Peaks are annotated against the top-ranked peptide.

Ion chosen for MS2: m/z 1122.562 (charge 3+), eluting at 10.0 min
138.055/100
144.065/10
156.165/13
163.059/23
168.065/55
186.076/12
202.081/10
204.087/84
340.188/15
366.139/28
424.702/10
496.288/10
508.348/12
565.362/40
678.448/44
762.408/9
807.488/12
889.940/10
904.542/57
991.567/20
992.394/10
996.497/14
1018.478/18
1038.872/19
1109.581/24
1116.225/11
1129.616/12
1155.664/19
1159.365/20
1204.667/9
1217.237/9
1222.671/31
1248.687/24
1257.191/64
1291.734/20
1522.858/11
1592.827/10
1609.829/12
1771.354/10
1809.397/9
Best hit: no confident match
Observed mass: 3364.664 Da

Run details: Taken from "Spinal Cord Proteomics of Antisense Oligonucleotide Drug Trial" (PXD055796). Species sampled: Homo sapiens. Conditions of this sample: run type: fraction series; material: spinal cord tissue; extract: high-pH reversed-phase peptide fraction; fraction: 05. Enzymatic digestion was performed using trypsin. Run on Orbitrap Astral, fragmented with HCD.